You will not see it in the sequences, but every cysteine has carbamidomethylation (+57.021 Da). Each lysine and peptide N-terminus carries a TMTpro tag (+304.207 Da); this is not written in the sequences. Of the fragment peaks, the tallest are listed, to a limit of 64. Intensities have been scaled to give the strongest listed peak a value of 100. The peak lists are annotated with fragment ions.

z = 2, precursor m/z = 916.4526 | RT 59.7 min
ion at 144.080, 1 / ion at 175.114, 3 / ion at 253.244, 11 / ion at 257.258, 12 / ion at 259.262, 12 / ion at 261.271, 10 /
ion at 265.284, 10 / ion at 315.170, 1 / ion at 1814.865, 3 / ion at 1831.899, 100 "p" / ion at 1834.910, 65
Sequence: QLSQGSEEYETTR
Conf.: possible

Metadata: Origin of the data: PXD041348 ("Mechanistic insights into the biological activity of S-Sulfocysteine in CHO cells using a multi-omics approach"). Organism: Cricetulus griseus. The sample: run type: fraction series; strain: CHO-K1 GS; material: cells; extract: tryptic peptides, high pH reversed-phase fraction; fraction: fraction 1. The proteins underwent trypsin digestion. Recorded on timsTOF Pro.